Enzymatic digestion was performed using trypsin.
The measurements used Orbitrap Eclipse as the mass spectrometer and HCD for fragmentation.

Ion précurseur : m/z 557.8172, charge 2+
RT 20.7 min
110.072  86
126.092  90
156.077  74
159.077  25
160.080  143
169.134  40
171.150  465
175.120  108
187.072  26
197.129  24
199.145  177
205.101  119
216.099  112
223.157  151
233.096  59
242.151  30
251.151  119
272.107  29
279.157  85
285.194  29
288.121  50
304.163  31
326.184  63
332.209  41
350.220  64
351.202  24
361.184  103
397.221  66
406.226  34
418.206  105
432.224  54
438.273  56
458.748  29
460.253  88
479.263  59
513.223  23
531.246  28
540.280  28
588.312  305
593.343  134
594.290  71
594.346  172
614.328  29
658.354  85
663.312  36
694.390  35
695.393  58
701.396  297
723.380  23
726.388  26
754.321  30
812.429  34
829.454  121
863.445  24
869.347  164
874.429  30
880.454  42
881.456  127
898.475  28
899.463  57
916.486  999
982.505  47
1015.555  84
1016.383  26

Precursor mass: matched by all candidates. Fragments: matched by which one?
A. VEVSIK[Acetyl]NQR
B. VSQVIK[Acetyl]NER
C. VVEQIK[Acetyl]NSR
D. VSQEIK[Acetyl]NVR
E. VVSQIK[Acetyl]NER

It's E: VVSQIK[Acetyl]NER. Matched b and y ions per candidate: 2 for A, 7 for B, 5 for C, 2 for D and 11 for E.

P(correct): 0.99
Annotated peaks: imm(K(ac)-NH3) 126.092; a2+ 171.150; y1+ 175.120; b2+ 199.145; internal SQ 216.099; internal QI 242.151; y2+ 304.163; y5++ 351.202; y6-H2O++ 406.226; y3+ 418.206; y7++ 458.748; y4+ 588.312; y5+ 701.396; y6-NH3+ 812.429; y6+ 829.454; y7-H2O+ 898.475; y7-NH3+ 899.463; y7+ 916.486; y8+ 1015.555